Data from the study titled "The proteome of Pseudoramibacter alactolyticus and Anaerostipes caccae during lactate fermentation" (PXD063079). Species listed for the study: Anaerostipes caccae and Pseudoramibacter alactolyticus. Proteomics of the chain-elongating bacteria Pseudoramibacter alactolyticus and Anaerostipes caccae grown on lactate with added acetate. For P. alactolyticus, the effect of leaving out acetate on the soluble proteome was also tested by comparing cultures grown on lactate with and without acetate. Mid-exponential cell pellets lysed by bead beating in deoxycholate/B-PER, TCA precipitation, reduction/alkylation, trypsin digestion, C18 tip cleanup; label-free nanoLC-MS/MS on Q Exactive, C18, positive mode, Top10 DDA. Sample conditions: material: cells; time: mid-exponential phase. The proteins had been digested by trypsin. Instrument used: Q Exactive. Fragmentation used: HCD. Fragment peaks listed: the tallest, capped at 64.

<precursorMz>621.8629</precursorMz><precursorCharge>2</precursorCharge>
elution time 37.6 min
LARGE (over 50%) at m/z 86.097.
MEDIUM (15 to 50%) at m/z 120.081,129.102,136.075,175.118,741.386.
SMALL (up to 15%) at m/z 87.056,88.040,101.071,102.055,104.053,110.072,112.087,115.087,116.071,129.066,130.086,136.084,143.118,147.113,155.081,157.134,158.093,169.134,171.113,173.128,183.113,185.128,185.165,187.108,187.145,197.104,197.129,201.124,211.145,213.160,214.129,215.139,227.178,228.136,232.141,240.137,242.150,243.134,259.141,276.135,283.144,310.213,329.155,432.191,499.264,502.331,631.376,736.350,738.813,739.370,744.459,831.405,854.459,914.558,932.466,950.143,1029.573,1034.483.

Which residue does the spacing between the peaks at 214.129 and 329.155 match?
The gap comes to 115.026. The residue that fits is aspartate (D), residue mass 115.027.

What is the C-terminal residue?
R, arginine.

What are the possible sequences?
GRDGLIEILTR
Match probability: 0.99

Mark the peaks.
{"Imm-L/I": 86.097, "Imm-D": 88.040, "Imm-E": 102.055, "Imm-R-NH3": 112.087, "y1-NH3": 158.093, "y1": 175.118, "b2-NH3": 197.104, "b2": 214.129, "y2-NH3": 259.141, "b3": 329.155, "b5": 499.264, "y4": 502.331, "y5": 631.376, "b7": 741.386, "y6": 744.459, "y8": 914.558}